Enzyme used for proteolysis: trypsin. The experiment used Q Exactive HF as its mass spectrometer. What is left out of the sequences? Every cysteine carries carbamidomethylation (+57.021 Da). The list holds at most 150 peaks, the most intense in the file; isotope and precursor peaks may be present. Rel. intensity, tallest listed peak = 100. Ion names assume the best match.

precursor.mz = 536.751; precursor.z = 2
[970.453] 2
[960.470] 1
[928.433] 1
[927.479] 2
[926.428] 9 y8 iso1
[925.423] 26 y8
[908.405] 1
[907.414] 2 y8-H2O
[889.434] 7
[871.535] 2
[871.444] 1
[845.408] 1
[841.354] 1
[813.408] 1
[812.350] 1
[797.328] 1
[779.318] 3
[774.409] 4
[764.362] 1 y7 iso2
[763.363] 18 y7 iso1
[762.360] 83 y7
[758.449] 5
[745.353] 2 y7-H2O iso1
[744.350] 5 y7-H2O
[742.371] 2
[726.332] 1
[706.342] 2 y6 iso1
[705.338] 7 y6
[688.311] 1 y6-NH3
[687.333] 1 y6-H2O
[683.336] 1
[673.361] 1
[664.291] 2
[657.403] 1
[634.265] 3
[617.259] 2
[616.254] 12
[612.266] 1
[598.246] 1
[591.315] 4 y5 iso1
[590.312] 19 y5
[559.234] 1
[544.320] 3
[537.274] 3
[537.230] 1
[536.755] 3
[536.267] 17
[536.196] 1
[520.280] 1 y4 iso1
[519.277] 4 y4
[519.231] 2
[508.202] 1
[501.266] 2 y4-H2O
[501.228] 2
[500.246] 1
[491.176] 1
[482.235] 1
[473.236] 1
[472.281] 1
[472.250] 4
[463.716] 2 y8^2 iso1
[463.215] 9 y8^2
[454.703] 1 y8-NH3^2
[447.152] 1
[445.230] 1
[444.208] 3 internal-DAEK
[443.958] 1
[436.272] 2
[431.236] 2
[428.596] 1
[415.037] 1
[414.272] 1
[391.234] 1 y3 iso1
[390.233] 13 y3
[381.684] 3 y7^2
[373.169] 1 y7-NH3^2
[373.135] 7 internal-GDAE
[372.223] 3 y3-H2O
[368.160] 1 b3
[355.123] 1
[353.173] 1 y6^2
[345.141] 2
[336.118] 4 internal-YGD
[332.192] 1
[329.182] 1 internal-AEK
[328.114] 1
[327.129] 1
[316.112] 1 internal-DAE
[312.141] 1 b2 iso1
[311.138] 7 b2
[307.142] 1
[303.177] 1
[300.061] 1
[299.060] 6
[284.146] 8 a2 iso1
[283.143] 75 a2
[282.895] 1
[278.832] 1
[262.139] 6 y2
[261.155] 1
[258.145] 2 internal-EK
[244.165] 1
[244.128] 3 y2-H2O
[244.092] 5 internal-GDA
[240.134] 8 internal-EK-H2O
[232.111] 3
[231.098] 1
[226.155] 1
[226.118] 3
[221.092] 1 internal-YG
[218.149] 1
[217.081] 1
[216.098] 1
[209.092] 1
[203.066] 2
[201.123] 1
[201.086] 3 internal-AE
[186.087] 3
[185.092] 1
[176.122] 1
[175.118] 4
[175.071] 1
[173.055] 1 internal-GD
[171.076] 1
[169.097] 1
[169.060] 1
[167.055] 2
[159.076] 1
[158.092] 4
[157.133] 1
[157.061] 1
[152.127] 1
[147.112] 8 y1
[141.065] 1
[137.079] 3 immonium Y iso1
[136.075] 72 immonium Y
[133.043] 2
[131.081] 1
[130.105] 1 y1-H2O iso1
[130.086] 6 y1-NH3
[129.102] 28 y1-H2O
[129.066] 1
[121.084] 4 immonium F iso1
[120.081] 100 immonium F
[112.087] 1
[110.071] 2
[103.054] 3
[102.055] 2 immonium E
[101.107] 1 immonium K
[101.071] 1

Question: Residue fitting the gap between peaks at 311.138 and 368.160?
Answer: The gap comes to 57.022. The residue that fits is glycine (G), residue mass 57.021.

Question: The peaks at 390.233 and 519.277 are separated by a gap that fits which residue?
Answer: A difference of 129.044 is observed; it matches glutamate (E), residue mass 129.043.

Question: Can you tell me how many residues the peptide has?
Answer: 9 amino acid residues.

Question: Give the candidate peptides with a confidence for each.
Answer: FYGDAEKDK, probability 99%